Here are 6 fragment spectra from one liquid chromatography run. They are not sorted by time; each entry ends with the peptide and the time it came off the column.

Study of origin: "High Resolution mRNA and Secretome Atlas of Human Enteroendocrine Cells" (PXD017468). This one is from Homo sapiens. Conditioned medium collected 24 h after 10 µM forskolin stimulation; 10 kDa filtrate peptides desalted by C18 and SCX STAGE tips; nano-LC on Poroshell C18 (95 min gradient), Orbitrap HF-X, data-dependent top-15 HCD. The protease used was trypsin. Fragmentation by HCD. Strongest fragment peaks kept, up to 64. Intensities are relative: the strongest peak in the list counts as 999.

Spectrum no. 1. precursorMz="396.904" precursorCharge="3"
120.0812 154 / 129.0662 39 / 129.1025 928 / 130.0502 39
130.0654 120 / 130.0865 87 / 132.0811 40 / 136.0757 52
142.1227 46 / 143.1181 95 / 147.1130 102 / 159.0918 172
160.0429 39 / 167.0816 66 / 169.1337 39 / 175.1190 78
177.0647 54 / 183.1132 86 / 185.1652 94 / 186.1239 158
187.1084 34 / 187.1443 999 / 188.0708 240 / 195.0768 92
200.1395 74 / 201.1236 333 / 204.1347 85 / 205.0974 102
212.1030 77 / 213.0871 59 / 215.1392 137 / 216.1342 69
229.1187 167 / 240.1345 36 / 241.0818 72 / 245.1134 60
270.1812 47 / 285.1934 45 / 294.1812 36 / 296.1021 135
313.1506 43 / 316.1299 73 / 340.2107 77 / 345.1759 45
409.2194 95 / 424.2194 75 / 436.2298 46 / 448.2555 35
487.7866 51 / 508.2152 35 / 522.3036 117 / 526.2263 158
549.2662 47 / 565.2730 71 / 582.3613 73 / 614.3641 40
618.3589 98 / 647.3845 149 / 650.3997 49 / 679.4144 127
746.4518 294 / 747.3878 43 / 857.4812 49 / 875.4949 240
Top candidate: TLVEVSRSLGK
Certainty: 99%
Not ruled out: nothing close
Fragment ions:
120.0812 154 ? / 129.0662 39 ? / 129.1025 928 y1-H2O / 130.0502 39 ?
130.0654 120 ? / 130.0865 87 y1-NH3 / 132.0811 40 ? / 136.0757 52 ?
142.1227 46 ? / 143.1181 95 ? / 147.1130 102 y1 / 159.0918 172 ?
160.0429 39 ? / 167.0816 66 ? / 169.1337 39 ? / 175.1190 78 ?
177.0647 54 ? / 183.1132 86 ? / 185.1652 94 ? / 186.1239 158 y2-H2O
187.1084 34 y2-NH3 / 187.1443 999 a2 / 188.0708 240 ? / 195.0768 92 ?
200.1395 74 ? / 201.1236 333 ? / 204.1347 85 y2 / 205.0974 102 ?
212.1030 77 ? / 213.0871 59 ? / 215.1392 137 b2 / 216.1342 69 ?
229.1187 167 ? / 240.1345 36 ? / 241.0818 72 ? / 245.1134 60 ?
270.1812 47 ? / 285.1934 45 ? / 294.1812 36 ? / 296.1021 135 ?
313.1506 43 ? / 316.1299 73 ? / 340.2107 77 ? / 345.1759 45 ?
409.2194 95 ? / 424.2194 75 ? / 436.2298 46 ? / 448.2555 35 ?
487.7866 51 y9^2 / 508.2152 35 ? / 522.3036 117 ? / 526.2263 158 ?
549.2662 47 ? / 565.2730 71 ? / 582.3613 73 ? / 614.3641 40 ?
618.3589 98 ? / 647.3845 149 y6 / 650.3997 49 ? / 679.4144 127 ?
746.4518 294 y7 / 747.3878 43 ? / 857.4812 49 y8-H2O / 875.4949 240 y8
Elution time: 31.1 minutes

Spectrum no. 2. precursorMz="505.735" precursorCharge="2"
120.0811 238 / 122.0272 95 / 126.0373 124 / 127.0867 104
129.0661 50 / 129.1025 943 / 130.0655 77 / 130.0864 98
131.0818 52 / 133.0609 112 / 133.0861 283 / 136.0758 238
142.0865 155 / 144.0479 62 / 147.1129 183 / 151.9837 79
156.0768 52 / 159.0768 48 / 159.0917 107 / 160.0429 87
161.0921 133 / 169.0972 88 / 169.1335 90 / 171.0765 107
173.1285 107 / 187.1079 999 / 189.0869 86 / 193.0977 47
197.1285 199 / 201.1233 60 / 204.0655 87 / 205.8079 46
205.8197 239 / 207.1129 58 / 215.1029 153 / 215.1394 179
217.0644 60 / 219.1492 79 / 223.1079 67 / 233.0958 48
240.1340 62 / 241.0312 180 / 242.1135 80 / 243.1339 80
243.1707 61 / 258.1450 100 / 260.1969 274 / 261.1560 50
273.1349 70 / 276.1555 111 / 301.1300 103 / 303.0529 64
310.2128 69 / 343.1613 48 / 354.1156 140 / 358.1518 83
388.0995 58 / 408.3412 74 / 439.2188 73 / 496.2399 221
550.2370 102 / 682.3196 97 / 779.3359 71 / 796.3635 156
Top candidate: DVNWGYEK
Certainty: 99%
Not ruled out: nothing close
Fragment ions:
120.0811 238 ? / 122.0272 95 ? / 126.0373 124 ? / 127.0867 104 ?
129.0661 50 ? / 129.1025 943 y1-H2O / 130.0655 77 ? / 130.0864 98 y1-NH3
131.0818 52 ? / 133.0609 112 ? / 133.0861 283 ? / 136.0758 238 imm(Y)
142.0865 155 ? / 144.0479 62 ? / 147.1129 183 y1 / 151.9837 79 ?
156.0768 52 ? / 159.0768 48 ? / 159.0917 107 imm(W) / 160.0429 87 ?
161.0921 133 ? / 169.0972 88 ? / 169.1335 90 ? / 171.0765 107 ?
173.1285 107 ? / 187.1079 999 a2 / 189.0869 86 ? / 193.0977 47 ?
197.1285 199 ? / 201.1233 60 ? / 204.0655 87 ? / 205.8079 46 ?
205.8197 239 ? / 207.1129 58 ? / 215.1029 153 b2 / 215.1394 179 ?
217.0644 60 ? / 219.1492 79 ? / 223.1079 67 ? / 233.0958 48 ?
240.1340 62 ? / 241.0312 180 ? / 242.1135 80 ? / 243.1339 80 ?
243.1707 61 ? / 258.1450 100 y2-H2O / 260.1969 274 ? / 261.1560 50 ?
273.1349 70 ? / 276.1555 111 y2 / 301.1300 103 ? / 303.0529 64 ?
310.2128 69 ? / 343.1613 48 ? / 354.1156 140 ? / 358.1518 83 internal NWG
388.0995 58 ? / 408.3412 74 ? / 439.2188 73 y3 / 496.2399 221 y4
550.2370 102 ? / 682.3196 97 y5 / 779.3359 71 y6-NH3 / 796.3635 156 y6
Elution time: 35.2 minutes

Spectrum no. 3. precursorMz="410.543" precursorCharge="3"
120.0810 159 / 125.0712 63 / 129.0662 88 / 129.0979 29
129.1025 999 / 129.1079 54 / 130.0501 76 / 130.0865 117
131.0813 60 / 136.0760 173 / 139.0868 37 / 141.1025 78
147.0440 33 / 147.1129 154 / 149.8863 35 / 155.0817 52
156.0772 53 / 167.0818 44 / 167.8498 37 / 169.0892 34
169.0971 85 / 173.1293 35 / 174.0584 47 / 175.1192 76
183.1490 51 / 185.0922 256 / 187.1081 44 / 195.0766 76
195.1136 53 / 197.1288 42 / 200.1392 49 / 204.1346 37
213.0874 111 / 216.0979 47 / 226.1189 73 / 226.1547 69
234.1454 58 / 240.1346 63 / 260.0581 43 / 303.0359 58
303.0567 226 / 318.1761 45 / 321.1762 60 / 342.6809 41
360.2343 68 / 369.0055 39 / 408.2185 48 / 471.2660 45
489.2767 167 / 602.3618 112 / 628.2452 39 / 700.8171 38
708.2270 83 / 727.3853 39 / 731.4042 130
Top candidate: DPASQEIERGK
Certainty: 99%
Not ruled out: nothing close
Fragment ions:
120.0810 159 ? / 125.0712 63 ? / 129.0662 88 ? / 129.0979 29 ?
129.1025 999 y1-H2O / 129.1079 54 ? / 130.0501 76 ? / 130.0865 117 y1-NH3
131.0813 60 ? / 136.0760 173 ? / 139.0868 37 ? / 141.1025 78 ?
147.0440 33 ? / 147.1129 154 y1 / 149.8863 35 ? / 155.0817 52 ?
156.0772 53 ? / 167.0818 44 ? / 167.8498 37 ? / 169.0892 34 ?
169.0971 85 ? / 173.1293 35 ? / 174.0584 47 ? / 175.1192 76 ?
183.1490 51 ? / 185.0922 256 a2 / 187.1081 44 y2-NH3 / 195.0766 76 b2-H2O
195.1136 53 ? / 197.1288 42 ? / 200.1392 49 ? / 204.1346 37 y2
213.0874 111 b2 / 216.0979 47 ? / 226.1189 73 ? / 226.1547 69 ?
234.1454 58 ? / 240.1346 63 ? / 260.0581 43 ? / 303.0359 58 ?
303.0567 226 ? / 318.1761 45 ? / 321.1762 60 ? / 342.6809 41 ?
360.2343 68 y3 / 369.0055 39 ? / 408.2185 48 ? / 471.2660 45 y4-H2O
489.2767 167 y4 / 602.3618 112 y5 / 628.2452 39 ? / 700.8171 38 ?
708.2270 83 ? / 727.3853 39 ? / 731.4042 130 y6
Elution time: 18.8 minutes

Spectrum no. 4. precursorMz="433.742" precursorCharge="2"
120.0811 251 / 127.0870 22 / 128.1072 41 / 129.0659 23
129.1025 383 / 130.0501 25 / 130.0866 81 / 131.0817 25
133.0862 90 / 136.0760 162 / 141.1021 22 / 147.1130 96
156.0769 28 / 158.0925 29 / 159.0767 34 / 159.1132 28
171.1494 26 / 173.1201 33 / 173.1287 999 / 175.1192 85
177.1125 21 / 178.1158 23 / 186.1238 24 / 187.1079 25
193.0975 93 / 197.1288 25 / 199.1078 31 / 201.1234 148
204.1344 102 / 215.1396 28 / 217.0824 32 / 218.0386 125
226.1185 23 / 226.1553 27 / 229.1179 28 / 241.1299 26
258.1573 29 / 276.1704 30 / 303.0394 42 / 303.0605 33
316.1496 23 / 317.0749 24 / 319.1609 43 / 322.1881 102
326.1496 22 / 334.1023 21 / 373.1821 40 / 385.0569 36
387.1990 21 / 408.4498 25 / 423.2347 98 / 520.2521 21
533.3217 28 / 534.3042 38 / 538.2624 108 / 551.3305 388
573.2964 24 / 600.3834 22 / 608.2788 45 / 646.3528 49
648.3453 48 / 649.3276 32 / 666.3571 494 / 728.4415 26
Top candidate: SLDTRFK
Certainty: 85%
Not ruled out: nothing close
Fragment ions:
120.0811 251 imm(F) / 127.0870 22 ? / 128.1072 41 ? / 129.0659 23 ?
129.1025 383 y1-H2O / 130.0501 25 ? / 130.0866 81 y1-NH3 / 131.0817 25 ?
133.0862 90 ? / 136.0760 162 ? / 141.1021 22 ? / 147.1130 96 y1
156.0769 28 ? / 158.0925 29 ? / 159.0767 34 ? / 159.1132 28 ?
171.1494 26 ? / 173.1201 33 ? / 173.1287 999 a2 / 175.1192 85 ?
177.1125 21 ? / 178.1158 23 ? / 186.1238 24 ? / 187.1079 25 ?
193.0975 93 ? / 197.1288 25 ? / 199.1078 31 ? / 201.1234 148 b2
204.1344 102 ? / 215.1396 28 ? / 217.0824 32 internal DT / 218.0386 125 ?
226.1185 23 ? / 226.1553 27 ? / 229.1179 28 internal LD / 241.1299 26 ?
258.1573 29 internal TR / 276.1704 30 y4^2 / 303.0394 42 ? / 303.0605 33 ?
316.1496 23 b3 / 317.0749 24 ? / 319.1609 43 ? / 322.1881 102 ?
326.1496 22 ? / 334.1023 21 ? / 373.1821 40 internal DTR / 385.0569 36 ?
387.1990 21 ? / 408.4498 25 ? / 423.2347 98 ? / 520.2521 21 internal DTRF
533.3217 28 y4-H2O / 534.3042 38 y4-NH3 / 538.2624 108 ? / 551.3305 388 y4
573.2964 24 b5 / 600.3834 22 ? / 608.2788 45 ? / 646.3528 49 ?
648.3453 48 y5-H2O / 649.3276 32 y5-NH3 / 666.3571 494 y5 / 728.4415 26 ?
Elution time: 23.2 minutes

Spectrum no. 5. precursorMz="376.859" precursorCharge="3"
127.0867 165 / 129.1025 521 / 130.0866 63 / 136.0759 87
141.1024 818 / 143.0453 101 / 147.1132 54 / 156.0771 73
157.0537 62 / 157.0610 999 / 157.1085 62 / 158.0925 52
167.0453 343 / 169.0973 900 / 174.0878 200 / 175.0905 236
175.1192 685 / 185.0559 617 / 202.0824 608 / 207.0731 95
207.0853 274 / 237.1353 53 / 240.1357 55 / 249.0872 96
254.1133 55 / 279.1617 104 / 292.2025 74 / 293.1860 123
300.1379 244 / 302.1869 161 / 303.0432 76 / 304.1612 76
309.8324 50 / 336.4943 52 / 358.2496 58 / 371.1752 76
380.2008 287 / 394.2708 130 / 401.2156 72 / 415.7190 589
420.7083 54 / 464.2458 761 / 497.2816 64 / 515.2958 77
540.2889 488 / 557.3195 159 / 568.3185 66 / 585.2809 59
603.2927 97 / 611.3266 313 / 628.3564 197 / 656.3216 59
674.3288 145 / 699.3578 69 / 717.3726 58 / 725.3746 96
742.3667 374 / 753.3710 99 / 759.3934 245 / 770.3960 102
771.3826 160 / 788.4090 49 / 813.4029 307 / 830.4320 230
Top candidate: SNPAMAPRER
Certainty: 99%
Not ruled out: nothing close
Fragment ions:
127.0867 165 ? / 129.1025 521 ? / 130.0866 63 ? / 136.0759 87 ?
141.1024 818 internal PA-CO / 143.0453 101 ? / 147.1132 54 ? / 156.0771 73 ?
157.0537 62 ? / 157.0610 999 ? / 157.1085 62 y1-H2O / 158.0925 52 y1-NH3
167.0453 343 ? / 169.0973 900 internal PA / 174.0878 200 a2 / 175.0905 236 ?
175.1192 685 y1 / 185.0559 617 b2-NH3 / 202.0824 608 b2 / 207.0731 95 ?
207.0853 274 ? / 237.1353 53 ? / 240.1357 55 ? / 249.0872 96 ?
254.1133 55 ? / 279.1617 104 y4^2 / 292.2025 74 ? / 293.1860 123 ?
300.1379 244 internal PAM / 302.1869 161 ? / 303.0432 76 ? / 304.1612 76 y2
309.8324 50 y8^3 / 336.4943 52 ? / 358.2496 58 ? / 371.1752 76 internal PAMA
380.2008 287 y6^2 / 394.2708 130 ? / 401.2156 72 ? / 415.7190 589 y7^2
420.7083 54 ? / 464.2458 761 y8^2 / 497.2816 64 ? / 515.2958 77 ?
540.2889 488 y4-NH3 / 557.3195 159 y4 / 568.3185 66 ? / 585.2809 59 ?
603.2927 97 ? / 611.3266 313 y5-NH3 / 628.3564 197 y5 / 656.3216 59 ?
674.3288 145 ? / 699.3578 69 ? / 717.3726 58 ? / 725.3746 96 ?
742.3667 374 y6-NH3 / 753.3710 99 ? / 759.3934 245 y6 / 770.3960 102 ?
771.3826 160 ? / 788.4090 49 ? / 813.4029 307 y7-NH3 / 830.4320 230 y7
Elution time: 16.8 minutes

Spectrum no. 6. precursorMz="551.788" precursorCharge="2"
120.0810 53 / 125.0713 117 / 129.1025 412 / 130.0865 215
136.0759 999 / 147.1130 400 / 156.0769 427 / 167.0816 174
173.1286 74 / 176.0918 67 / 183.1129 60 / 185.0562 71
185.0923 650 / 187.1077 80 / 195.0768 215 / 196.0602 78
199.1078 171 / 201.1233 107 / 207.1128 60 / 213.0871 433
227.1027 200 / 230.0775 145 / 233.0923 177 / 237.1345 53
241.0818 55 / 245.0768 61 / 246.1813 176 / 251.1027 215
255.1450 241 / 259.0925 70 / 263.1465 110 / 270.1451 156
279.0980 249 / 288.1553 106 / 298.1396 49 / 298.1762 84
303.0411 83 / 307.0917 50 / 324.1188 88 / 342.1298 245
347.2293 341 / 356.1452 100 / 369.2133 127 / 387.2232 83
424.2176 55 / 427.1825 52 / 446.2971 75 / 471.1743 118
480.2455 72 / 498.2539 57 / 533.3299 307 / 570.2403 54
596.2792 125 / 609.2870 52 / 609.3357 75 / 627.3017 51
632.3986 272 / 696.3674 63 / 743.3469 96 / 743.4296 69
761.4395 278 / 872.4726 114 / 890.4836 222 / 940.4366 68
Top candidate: DPEEVSVTVK
Certainty: 99%
Not ruled out: nothing close
Fragment ions:
120.0810 53 ? / 125.0713 117 ? / 129.1025 412 y1-H2O / 130.0865 215 y1-NH3
136.0759 999 ? / 147.1130 400 y1 / 156.0769 427 ? / 167.0816 174 ?
173.1286 74 internal VT-CO / 176.0918 67 ? / 183.1129 60 internal VT-H2O / 185.0562 71 ?
185.0923 650 a2 / 187.1077 80 internal VS / 195.0768 215 b2-H2O / 196.0602 78 ?
199.1078 171 internal PE-CO / 201.1233 107 internal VT / 207.1128 60 ? / 213.0871 433 b2
227.1027 200 internal PE / 230.0775 145 ? / 233.0923 177 ? / 237.1345 53 ?
241.0818 55 internal EE-H2O / 245.0768 61 ? / 246.1813 176 y2 / 251.1027 215 ?
255.1450 241 ? / 259.0925 70 internal EE / 263.1465 110 ? / 270.1451 156 internal SVT-H2O
279.0980 249 ? / 288.1553 106 internal SVT / 298.1396 49 ? / 298.1762 84 ?
303.0411 83 ? / 307.0917 50 ? / 324.1188 88 b3-H2O / 342.1298 245 b3
347.2293 341 y3 / 356.1452 100 internal PEE / 369.2133 127 ? / 387.2232 83 internal VSVT
424.2176 55 ? / 427.1825 52 ? / 446.2971 75 y4 / 471.1743 118 b4
480.2455 72 ? / 498.2539 57 ? / 533.3299 307 y5 / 570.2403 54 b5
596.2792 125 ? / 609.2870 52 ? / 609.3357 75 ? / 627.3017 51 ?
632.3986 272 y6 / 696.3674 63 ? / 743.3469 96 ? / 743.4296 69 y7-H2O
761.4395 278 y7 / 872.4726 114 y8-H2O / 890.4836 222 y8 / 940.4366 68 ?
Elution time: 27.0 minutes